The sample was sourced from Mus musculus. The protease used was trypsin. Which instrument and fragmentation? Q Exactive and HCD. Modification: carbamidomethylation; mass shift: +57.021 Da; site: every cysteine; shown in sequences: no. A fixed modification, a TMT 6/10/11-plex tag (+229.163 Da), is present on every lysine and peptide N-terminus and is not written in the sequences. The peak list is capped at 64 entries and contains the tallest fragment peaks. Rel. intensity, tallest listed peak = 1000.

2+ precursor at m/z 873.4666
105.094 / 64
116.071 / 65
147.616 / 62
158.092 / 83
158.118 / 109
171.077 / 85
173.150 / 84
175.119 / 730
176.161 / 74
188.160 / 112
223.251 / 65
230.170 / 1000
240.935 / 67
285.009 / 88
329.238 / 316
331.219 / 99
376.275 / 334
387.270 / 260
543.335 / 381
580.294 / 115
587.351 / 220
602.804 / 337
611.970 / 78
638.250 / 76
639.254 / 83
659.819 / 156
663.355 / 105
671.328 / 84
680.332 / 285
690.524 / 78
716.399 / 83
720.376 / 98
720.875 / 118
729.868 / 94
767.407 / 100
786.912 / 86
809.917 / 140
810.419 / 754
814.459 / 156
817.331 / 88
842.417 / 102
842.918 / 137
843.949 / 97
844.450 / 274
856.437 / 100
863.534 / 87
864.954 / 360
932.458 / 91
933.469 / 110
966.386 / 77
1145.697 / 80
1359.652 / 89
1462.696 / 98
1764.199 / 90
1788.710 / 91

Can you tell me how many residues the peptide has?
The peptide is 13 residues long.

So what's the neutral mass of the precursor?
Mass (neutral) 1744.919 Da, computed as (m/z − 1.00728) × 2.

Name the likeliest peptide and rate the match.
VVDRDSEEAEVIR (99%)

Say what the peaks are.
y1 (175.119), y3 (387.270), y5 (587.351), y6 (716.399), y8 (932.458), y11++ (659.819), b1 (329.238), b3 (543.335), b5 (814.459), b8++ (580.294), b10 (1359.652), b10++ (680.332), b11++ (729.868), y1-NH3 (158.092), b10-H2O++ (671.328), p-NH3++ (864.954), cleaved tag (230.170)

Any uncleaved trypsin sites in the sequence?
missed=1; after R4.

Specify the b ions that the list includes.
b1, b3, b5, b8, b10 and b11.